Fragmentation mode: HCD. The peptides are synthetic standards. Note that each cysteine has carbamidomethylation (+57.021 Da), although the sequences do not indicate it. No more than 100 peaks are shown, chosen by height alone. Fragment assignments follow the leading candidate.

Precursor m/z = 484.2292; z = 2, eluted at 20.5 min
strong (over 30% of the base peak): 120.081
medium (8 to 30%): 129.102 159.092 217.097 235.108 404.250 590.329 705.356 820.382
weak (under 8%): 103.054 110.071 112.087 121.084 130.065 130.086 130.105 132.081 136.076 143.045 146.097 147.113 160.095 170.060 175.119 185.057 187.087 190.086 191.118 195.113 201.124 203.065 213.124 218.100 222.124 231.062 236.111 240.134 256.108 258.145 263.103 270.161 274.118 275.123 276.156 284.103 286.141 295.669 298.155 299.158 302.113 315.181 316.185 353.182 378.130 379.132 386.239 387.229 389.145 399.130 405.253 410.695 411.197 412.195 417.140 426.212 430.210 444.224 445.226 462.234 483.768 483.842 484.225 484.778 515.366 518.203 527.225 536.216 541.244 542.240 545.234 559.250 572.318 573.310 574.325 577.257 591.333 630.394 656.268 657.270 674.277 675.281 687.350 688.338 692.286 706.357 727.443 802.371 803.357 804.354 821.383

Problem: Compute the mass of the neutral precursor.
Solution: 966.444 Da, obtained as 2 × (m/z − 1.00728).

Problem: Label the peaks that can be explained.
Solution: 147.113 y1 +K, 276.156 y2 +E, 404.250 y3 +K, 590.329 y4 +W, 295.669 y4(2+), 705.356 y5 +D, 353.182 y5(2+), 820.382 y6 +D, 410.695 y6(2+), 263.103 b2 +FD, 378.130 b3 +D, 129.102 y1-H2O, 130.086 y1-NH3, 258.145 y2-H2O, 386.239 y3-H2O, 572.318 y4-H2O, 687.350 y5-H2O, 802.371 y6-H2O, 803.357 y6-NH3, 235.108 a2, 203.065 internal DD-CO, 231.062 internal DD, 274.118 internal DW-CO, 302.113 internal DW, 315.181 internal WK, 417.140 internal DDW, 426.212 internal WKE-H2O, 430.210 internal DWK, 444.224 internal WKE, 545.234 internal DDWK, 559.250 internal DWKE, 120.081 imm. F, 159.092 imm. W, 121.084 imm. F isotope, 130.105 y1-H2O isotope, 160.095 imm. W isotope, 236.111 a2 isotope, 275.123 internal DW-CO isotope, 316.185 internal WK isotope, 379.132 b3 isotope, 405.253 y3 isotope, 411.197 y6(2+) isotope, 445.226 internal WKE isotope, 591.333 y4 isotope, 706.357 y5 isotope, 804.354 y6-NH3 isotope, 821.383 y6 isotope

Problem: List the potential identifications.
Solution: FDDWKEK
Match probability: 99%
Competing matches: -

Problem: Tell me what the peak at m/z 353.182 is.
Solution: Ion: y5(2+). m/z: 353.182. Corresponds to the last 5 residues (DWKEK), charge 2+.

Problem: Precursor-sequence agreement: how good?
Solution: The calculated m/z comes out at 484.2296, for an error of -0.9 ppm.

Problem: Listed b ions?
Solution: b2 and b3.